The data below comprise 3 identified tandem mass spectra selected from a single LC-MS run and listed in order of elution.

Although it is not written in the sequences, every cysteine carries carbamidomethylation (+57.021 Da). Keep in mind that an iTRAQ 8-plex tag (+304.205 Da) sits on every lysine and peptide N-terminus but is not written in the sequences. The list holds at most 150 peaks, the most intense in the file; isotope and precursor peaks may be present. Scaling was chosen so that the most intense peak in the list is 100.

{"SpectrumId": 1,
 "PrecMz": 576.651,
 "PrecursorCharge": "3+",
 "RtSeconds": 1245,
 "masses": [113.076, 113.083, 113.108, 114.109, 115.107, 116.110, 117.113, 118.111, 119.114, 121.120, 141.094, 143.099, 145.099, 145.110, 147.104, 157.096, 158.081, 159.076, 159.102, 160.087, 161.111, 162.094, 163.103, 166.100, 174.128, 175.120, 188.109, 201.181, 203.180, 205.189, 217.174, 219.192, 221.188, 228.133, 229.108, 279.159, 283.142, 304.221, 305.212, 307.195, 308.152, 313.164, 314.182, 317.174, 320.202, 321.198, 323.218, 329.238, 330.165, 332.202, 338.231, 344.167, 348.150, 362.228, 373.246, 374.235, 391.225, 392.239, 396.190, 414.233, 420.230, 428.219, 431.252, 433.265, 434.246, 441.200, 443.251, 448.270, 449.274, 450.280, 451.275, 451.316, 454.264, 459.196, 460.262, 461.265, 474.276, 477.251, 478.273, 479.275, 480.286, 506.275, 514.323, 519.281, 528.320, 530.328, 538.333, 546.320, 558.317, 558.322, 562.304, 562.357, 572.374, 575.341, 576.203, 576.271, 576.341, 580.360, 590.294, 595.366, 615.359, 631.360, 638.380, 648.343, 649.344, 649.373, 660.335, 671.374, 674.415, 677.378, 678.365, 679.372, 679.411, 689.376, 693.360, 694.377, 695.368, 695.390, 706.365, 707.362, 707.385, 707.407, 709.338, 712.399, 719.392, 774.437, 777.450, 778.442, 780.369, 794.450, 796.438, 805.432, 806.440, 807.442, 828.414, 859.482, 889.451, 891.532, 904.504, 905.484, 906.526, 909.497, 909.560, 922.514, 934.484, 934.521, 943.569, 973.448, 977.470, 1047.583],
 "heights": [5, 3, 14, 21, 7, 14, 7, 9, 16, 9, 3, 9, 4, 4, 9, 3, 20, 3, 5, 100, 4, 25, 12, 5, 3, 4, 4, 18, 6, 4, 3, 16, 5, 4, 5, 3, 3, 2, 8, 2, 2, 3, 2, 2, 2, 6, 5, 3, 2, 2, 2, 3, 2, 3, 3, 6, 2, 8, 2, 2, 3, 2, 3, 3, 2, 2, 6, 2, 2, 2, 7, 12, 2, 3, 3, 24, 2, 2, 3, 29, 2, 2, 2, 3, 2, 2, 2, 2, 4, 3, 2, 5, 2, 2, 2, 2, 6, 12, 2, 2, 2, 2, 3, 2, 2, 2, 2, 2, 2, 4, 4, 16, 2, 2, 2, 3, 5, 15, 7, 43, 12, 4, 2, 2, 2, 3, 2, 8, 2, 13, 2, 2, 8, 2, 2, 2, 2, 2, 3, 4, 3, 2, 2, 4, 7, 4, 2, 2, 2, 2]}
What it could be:
1) SSPMVQVDEK	firm
Molecular formula: C60[13C]14H126N18[15N]2O24S | Calculated monoisotopic mass: 1726.9385 Da | Species: Mus musculus
Labelled peaks: 451.32 (y1), 580.36 (y2), 695.39 (y3), 794.45 (y4), 922.51 (y5), 392.24 (b1), 479.28 (b2), 707.36 (b4), 806.44 (b5), 934.48 (b6), 562.36 (y2-H2O), 677.38 (y3-H2O), 678.37 (y3-NH3), 904.50 (y5-H2O), 905.48 (y5-NH3), 660.34 (y9-NH3++), 461.27 (b2-H2O), 558.32 (b3-H2O), 451.28 (a2), 679.37 (a4), 778.44 (a5), 305.21 (cleaved tag), 113.11 (reporter), 114.11 (reporter), 115.11 (reporter), 116.11 (reporter), 117.11 (reporter), 118.11 (reporter), 119.11 (reporter), 121.12 (reporter), 807.44 (b5 iso1)

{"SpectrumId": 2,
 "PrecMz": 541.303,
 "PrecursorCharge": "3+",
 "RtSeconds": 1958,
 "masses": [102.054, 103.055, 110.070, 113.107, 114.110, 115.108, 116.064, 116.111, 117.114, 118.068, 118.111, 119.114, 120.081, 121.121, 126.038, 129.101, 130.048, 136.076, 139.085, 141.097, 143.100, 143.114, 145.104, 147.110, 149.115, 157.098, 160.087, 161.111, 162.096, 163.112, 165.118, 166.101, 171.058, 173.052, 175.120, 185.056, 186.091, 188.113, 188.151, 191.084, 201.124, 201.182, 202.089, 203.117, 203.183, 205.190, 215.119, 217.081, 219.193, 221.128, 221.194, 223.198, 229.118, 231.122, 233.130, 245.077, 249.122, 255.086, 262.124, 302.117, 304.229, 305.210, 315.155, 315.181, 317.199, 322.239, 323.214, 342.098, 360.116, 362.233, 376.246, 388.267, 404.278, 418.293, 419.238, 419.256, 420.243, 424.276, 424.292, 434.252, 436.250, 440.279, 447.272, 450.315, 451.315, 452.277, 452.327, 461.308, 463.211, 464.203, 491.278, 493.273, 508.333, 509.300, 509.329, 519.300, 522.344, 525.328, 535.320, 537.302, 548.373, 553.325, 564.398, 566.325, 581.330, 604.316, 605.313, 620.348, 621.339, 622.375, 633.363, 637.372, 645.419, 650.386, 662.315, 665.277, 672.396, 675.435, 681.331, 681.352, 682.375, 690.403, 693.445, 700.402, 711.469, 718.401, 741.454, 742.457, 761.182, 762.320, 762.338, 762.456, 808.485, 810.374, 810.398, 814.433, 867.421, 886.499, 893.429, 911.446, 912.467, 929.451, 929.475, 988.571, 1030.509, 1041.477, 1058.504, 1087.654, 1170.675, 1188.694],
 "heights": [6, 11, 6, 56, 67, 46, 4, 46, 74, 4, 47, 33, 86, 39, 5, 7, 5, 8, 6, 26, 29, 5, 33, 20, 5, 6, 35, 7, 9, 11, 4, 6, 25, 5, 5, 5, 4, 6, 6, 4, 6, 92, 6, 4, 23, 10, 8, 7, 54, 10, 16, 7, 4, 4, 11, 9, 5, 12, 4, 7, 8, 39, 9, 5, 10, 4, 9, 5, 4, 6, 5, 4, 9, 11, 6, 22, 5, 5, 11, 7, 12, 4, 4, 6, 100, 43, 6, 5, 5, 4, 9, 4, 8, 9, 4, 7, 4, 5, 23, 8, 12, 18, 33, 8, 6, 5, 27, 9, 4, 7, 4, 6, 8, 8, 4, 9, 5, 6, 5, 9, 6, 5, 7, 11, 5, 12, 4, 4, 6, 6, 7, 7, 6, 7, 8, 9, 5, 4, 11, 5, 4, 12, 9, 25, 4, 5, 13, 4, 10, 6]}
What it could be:
1) FTFNDEIK	firm
Molecular formula: C61[13C]14H116N16[15N]2O21 | Calculated monoisotopic mass: 1620.8973 Da | Species: Mus musculus
Labelled peaks: 451.32 (y1), 564.40 (y2), 693.45 (y3), 452.28 (b1), 553.33 (b2), 700.40 (b3), 814.43 (b4), 929.48 (b5), 1058.50 (b6), 675.44 (y3-H2O), 535.32 (b2-H2O), 682.38 (b3-H2O), 911.45 (b5-H2O), 1041.48 (b6-NH3), 424.29 (a1), 525.33 (a2), 672.40 (a3), 1030.51 (a6), 102.05 (Imm-E), 305.21 (cleaved tag), 113.11 (reporter), 114.11 (reporter), 115.11 (reporter), 116.11 (reporter), 117.11 (reporter), 118.11 (reporter), 119.11 (reporter), 121.12 (reporter)

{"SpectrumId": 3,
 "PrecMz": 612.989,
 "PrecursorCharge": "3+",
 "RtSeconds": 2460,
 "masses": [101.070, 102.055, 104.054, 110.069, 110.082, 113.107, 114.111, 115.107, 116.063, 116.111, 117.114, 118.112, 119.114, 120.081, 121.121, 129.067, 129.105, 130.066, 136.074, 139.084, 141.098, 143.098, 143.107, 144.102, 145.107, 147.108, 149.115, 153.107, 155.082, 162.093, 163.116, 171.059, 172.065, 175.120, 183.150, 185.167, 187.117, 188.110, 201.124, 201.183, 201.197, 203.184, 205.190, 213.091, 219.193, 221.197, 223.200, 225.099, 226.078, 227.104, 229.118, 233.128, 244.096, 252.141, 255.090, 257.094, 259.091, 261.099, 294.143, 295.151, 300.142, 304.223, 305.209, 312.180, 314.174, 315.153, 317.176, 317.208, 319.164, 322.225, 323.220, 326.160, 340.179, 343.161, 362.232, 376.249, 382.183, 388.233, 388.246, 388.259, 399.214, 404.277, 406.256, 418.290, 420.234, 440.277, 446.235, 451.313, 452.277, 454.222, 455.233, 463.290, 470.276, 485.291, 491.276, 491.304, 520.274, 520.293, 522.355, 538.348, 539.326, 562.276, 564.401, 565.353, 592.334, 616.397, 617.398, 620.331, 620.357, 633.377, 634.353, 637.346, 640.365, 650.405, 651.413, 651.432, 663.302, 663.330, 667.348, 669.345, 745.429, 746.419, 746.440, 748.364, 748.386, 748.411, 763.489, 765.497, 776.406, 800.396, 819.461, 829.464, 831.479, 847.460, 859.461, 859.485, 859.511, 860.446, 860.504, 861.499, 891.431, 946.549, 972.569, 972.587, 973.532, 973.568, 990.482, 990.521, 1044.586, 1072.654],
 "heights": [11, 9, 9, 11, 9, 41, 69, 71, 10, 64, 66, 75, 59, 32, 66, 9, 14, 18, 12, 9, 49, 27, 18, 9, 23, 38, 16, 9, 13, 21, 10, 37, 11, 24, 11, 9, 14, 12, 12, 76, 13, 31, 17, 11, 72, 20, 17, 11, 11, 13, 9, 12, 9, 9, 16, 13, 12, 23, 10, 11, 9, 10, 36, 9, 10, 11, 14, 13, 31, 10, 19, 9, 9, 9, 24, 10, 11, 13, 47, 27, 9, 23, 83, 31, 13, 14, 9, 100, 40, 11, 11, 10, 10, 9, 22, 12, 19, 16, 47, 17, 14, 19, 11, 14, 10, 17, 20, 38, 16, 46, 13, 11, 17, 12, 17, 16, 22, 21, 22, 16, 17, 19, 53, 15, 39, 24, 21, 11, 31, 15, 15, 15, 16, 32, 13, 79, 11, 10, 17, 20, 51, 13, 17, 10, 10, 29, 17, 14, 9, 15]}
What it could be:
1) WEQVVDLTYSHR	good
Molecular formula: C76[13C]7H125N22[15N]O24 | Calculated monoisotopic mass: 1835.9473 Da | Species: Mus musculus
Labelled peaks: 175.12 (y1), 312.18 (y2), 399.21 (y3), 562.28 (y4), 663.33 (y5), 776.41 (y6), 891.43 (y7), 990.48 (y8), 620.33 (b2), 748.39 (b3), 847.46 (b4), 295.15 (y2-NH3), 382.18 (y3-NH3), 829.46 (b4-H2O), 463.29 (a1), 592.33 (a2), 819.46 (a4), 101.07 (Imm-Q), 102.06 (Imm-E), 110.07 (Imm-H), 136.07 (Imm-Y), 113.11 (reporter), 114.11 (reporter), 115.11 (reporter), 116.11 (reporter), 117.11 (reporter), 118.11 (reporter), 119.11 (reporter), 121.12 (reporter)

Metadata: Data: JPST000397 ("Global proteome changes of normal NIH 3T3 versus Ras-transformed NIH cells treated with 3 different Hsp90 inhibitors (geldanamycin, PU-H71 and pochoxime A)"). The origin of the sample is Mus musculus. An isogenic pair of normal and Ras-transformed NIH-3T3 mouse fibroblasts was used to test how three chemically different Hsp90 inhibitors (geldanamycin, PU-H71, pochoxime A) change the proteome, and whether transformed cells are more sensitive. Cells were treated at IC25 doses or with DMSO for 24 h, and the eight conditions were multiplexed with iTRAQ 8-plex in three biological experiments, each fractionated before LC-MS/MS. Cell pellets after 24 h inhibitor or DMSO treatment; tryptic digestion, iTRAQ 8-plex labelling, peptide fractionation, LC-MS/MS on TripleTOF 5600, quantification with ProteinPilot. enzyme=trypsin. Instrument | TripleTOF 5600.